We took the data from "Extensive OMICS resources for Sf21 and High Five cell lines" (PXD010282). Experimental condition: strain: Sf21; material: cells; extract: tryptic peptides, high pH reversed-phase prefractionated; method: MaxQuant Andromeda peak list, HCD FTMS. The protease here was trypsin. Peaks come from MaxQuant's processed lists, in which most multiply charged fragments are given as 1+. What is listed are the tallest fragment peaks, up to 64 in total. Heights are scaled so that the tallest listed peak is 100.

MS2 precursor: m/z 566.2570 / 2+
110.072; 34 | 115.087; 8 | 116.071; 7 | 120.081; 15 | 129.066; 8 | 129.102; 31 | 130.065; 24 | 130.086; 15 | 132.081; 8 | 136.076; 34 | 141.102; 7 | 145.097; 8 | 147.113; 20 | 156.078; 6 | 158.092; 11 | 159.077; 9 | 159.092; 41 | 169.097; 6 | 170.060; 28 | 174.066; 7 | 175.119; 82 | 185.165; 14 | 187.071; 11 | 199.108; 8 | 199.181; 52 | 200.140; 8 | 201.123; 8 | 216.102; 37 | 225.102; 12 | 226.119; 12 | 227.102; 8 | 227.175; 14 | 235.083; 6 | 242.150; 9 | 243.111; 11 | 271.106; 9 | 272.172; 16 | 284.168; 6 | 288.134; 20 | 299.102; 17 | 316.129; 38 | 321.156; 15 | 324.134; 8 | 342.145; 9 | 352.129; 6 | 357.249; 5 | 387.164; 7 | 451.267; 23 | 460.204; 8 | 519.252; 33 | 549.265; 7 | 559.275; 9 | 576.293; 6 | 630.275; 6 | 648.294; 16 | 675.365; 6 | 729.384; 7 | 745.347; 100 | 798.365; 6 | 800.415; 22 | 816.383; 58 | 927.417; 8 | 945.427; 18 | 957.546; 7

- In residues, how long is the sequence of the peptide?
  10 residues in total.

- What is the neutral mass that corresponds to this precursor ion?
  (m/z − 1.00728) × 2 = 1130.499 Da.

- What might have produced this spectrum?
    WEAPEGATDR: 99%

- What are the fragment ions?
  y1-NH3 158.092
imm(W) 159.092
y1 175.119
a2 288.134
b2 316.129
b3 387.164
y5 519.252
y6 648.294
y7 745.347
y8 816.383
y9-H2O 927.417
y9 945.427

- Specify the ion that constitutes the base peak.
  m/z 745.347 represents y7, namely the last 7 residues (PEGATDR), charge 1+.